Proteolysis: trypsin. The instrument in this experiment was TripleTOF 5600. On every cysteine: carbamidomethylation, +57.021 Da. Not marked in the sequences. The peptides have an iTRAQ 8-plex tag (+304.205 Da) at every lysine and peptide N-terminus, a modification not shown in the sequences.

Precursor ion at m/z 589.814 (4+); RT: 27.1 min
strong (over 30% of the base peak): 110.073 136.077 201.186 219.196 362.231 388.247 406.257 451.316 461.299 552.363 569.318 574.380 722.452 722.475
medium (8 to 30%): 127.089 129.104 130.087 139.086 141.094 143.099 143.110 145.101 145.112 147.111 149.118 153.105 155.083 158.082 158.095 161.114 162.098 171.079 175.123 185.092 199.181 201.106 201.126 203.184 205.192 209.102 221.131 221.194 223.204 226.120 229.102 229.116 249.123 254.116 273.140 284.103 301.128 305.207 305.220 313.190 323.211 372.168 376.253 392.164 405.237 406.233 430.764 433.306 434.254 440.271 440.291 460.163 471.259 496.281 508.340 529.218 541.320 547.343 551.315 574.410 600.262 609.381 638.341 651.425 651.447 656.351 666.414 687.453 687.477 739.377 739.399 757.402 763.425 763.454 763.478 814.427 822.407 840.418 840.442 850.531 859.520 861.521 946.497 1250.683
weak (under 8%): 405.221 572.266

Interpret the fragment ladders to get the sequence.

A precursor at m/z 589.814 with charge 4+ means a neutral mass of 2355.227 Da.

y ladder, read from the C-terminal end, beginning with water plus a proton (19.018):
y1 451.316: +432.298 = K(+304.21)
y2 552.363: +101.047 = T
y3 651.425: +99.062 = V
y4 722.475: +71.050 = A
y5 859.520: +137.045 = H
y 1250.683: +391.163 = residues left unassigned
Last y -> MH+ (whole peptide): 1105.55 = residues left unassigned

b series read N-terminus first; origin at a proton (1.007):
b1 406.257: +405.250 = T with the terminal +304.21
b2 569.318: +163.061 = Y
b3 656.351: +87.033 = S
b4 757.402: +101.051 = T

Across the two ladders, b 757.402 to the complement of y 1250.683: 349.16 = possibly W + Y

From these steps alone: TYST<349.16><391.163>HAVTK.

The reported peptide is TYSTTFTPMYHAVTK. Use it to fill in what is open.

TFT accounts for the 349.16 gap (calc. 349.164).
PMY accounts for the 391.163 gap (calc. 391.157).
Whole peptide: calculated 2355.239 Da, measured 2355.227.

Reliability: confident
Explained peaks:
  110.07 immonium H
  136.08 immonium Y
  392.16 internal-PMY
  406.26 b1
  433.31 y1-H2O
  451.32 y1
  529.22 internal-PMYH
  541.32 a2
  551.32 b2-H2O
  552.36 y2
  569.32 b2
  638.34 b3-H2O
  651.43 y3
  656.35 b3
  722.48 y4
  739.40 b4-H2O
  757.40 b4
  840.44 b5-H2O
  859.52 y5
  1250.68 y8